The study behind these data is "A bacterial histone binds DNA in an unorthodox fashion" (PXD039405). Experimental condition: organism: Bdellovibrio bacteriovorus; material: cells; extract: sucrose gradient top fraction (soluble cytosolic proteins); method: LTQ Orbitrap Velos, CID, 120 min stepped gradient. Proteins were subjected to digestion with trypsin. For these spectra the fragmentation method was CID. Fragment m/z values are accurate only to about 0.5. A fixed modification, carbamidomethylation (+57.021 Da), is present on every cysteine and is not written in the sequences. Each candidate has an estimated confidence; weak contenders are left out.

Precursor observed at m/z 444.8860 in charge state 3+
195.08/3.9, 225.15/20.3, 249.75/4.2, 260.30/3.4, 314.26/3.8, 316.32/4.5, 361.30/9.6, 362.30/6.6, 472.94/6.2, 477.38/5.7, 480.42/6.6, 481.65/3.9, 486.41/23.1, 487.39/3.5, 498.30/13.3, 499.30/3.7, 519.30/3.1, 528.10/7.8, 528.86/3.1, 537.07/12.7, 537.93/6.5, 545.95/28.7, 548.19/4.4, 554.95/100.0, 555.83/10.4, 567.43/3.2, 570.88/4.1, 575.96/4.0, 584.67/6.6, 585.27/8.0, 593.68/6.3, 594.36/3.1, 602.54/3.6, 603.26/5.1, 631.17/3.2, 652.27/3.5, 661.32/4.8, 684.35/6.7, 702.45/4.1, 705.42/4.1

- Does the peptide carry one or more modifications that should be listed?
  The answer is no.

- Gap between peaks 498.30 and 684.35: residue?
  The peaks are 186.05 apart, matching tryptophan (W) with residue mass 186.08.

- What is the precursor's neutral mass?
  It is 1331.636 Da, since (m/z − 1.00728) × 3 gives that value.

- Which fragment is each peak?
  {"y2": 260.30, "y3": 361.30, "y4": 498.30, "y5": 684.35, "y8 2+": 486.41, "y9 2+": 554.95, "b2": 225.15, "b5": 548.19, "b9 2+": 537.07, "y9-H2O 2+": 545.95, "y4 M+1": 499.30}

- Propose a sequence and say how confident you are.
  SHHGETWHTLK (almost certain, 99%)

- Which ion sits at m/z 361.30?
  The annotation at m/z 361.30 is y3, which stands for the last 3 residues (TLK), charge 1+.